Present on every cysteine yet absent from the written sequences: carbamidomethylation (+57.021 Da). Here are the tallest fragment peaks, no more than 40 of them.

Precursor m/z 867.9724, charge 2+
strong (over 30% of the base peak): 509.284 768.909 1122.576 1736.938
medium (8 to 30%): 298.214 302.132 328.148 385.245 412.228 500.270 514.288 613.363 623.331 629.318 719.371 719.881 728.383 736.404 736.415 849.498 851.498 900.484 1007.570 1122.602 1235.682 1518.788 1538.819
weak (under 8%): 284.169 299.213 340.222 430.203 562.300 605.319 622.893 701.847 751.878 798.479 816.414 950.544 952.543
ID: VVVSDLDGTLLNPQHK
Chance of being right: 0.99
PTMs: none
Elemental formula: C76H127N21O25
Monoisotopic mass: 1733.9312 Da
Mass error: -0.5 ppm
Backbone bonds with an ion: 13 of 15
Source protein: Cof-like hydrolase (SAMN05444388_12112, A0A1M5VXY7)
Residues: 14-29
Species: Flavobacterium johnsoniae
Residues the ladder does not order: H15-K16
What each peak is: {"y4": 509.284, "y14^2+": 768.909, "y14-H2O": 1518.788, "b5": 500.270, "y9": 1007.570, "y7": 849.498, "y5": 623.331, "y6": 736.415, "y10": 1122.602, "b7": 728.383, "y11": 1235.682, "y3": 412.228, "y13^2+": 719.371, "b3": 298.214, "b6": 613.363, "b4": 385.245, "y8": 950.544, "y2": 284.169}

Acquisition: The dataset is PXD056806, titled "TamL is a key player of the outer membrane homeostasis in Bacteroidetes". organism=Flavobacterium johnsoniae. Sample details: medium: CYE medium. The protease used was trypsin. Measured on timsTOF Pro.